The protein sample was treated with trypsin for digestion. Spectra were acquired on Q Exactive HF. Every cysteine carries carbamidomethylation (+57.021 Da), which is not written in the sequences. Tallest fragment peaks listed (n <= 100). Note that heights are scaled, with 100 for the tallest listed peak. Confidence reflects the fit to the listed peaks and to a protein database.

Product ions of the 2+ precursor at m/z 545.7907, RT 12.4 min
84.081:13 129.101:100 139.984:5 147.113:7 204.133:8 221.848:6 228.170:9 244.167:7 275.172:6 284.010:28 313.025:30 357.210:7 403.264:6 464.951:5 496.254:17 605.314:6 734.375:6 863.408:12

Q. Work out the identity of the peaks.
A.
- imm. K-NH3, 84.081
- y1-H2O+, 129.101
- y1+, 147.113
- y2+, 204.133
- b2+, 228.170
- y3+, 275.172
- b3+, 357.210
- y4+, 403.264
- y9++, 496.254
- y6+, 605.314
- y7+, 734.375
- y8+, 863.408

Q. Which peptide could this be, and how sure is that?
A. VKEESDKAGK - 0.99